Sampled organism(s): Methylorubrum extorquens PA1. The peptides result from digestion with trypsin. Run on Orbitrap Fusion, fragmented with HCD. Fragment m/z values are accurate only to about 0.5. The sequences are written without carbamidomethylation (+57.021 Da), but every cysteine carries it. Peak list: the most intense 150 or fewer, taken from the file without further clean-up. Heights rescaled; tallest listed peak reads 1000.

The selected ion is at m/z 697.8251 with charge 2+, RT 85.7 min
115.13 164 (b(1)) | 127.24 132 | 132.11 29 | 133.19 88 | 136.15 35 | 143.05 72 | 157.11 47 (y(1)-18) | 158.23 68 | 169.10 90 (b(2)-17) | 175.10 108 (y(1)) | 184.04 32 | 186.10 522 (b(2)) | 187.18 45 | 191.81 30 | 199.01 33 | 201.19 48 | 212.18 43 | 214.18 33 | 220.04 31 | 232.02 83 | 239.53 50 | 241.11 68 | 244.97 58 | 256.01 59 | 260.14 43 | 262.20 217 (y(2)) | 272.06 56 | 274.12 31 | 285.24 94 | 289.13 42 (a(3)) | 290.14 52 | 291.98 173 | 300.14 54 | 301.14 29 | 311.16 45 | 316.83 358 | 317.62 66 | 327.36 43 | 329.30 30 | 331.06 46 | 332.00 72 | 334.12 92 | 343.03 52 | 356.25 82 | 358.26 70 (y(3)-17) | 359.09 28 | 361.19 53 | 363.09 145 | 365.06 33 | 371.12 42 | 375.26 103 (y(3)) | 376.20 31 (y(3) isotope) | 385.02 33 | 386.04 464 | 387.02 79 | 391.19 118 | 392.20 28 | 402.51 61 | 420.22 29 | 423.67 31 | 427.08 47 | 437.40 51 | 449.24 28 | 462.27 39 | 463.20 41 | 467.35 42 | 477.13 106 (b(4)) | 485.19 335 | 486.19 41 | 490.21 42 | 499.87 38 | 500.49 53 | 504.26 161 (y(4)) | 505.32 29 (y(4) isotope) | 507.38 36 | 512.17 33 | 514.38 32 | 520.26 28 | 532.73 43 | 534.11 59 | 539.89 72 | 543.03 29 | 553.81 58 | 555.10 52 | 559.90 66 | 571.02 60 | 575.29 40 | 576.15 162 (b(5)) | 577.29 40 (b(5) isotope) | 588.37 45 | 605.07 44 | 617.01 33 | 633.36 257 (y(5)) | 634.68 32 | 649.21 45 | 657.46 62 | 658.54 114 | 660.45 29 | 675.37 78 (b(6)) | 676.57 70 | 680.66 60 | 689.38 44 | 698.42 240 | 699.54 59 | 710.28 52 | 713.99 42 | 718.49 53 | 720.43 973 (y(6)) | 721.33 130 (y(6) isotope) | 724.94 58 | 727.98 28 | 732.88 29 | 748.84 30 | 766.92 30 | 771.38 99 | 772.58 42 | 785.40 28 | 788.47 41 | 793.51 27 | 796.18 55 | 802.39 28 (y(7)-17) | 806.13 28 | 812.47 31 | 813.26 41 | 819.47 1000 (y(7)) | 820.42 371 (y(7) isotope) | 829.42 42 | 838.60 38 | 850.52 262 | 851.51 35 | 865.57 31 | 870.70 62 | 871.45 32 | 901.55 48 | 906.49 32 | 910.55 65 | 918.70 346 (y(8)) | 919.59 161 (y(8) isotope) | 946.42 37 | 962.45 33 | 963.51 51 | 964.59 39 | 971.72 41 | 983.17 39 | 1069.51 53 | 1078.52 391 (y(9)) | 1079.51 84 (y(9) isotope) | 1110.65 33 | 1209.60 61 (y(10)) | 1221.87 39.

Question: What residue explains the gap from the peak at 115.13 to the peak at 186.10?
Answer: The difference is 70.97, which corresponds to alanine (A), residue mass 71.04.

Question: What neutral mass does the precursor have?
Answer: It is 1393.636 Da, since (m/z − 1.00728) × 2 gives that value.

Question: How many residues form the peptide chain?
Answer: Its length is 12 residues.

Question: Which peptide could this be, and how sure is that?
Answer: [Carbamyl]-AAMCVVSEELSR [0.85]

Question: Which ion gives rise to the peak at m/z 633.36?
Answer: m/z 633.36, ion y(5), the last 5 residues (EELSR), charge 1+.

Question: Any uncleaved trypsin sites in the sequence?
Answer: No missed cleavages.

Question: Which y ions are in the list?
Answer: y1, y2, y3, y4, y5, y6, y7, y8, y9 and y10.